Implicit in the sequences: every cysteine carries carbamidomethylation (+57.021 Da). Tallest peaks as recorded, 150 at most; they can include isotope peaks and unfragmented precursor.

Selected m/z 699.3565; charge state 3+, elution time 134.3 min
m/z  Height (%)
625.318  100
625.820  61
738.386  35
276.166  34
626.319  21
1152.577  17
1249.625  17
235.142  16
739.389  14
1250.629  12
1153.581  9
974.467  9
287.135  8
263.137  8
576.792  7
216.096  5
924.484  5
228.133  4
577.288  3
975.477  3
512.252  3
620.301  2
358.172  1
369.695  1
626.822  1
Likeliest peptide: VYSQAAVGAPPMSVPHLDTR [90%]
Calculated monoisotopic mass: 2095.0521 Da | Source protein: Probable malate:quinone oxidoreductase 1 (mqo1, Q88PU7) | Precursor neutral mass: 2095.048 Da
Peaks accounted for:
y2	276.166
y6	738.386
y6++	369.695
y8	924.484
y10	1152.577
y10++	576.792
y11	1249.625
y11++	625.318
b2	263.137
b6	620.301
a2	235.142
internal-SQ	216.096
internal-AVG	228.133
internal-SQA	287.135
internal-SQAA	358.172
internal-PPMSV	512.252
y10++ isotope	577.288
y11++ isotope	625.820
y11++ 2nd isotope	626.319
y11++ 3rd isotope	626.822
y6 isotope	739.389
y10 isotope	1153.581
y11 isotope	1250.629

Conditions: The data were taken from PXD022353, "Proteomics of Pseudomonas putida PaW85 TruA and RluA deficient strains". Species sampled: Pseudomonas putida KT2440. Experimental condition: strain: PaW85 (KT2440 isogenic); material: whole cells; genotype: rluA deletion; medium: M9 glucose + casamino acids; time: mid-log phase. Protein digestion was performed with trypsin. MS/MS acquired on LTQ Orbitrap XL.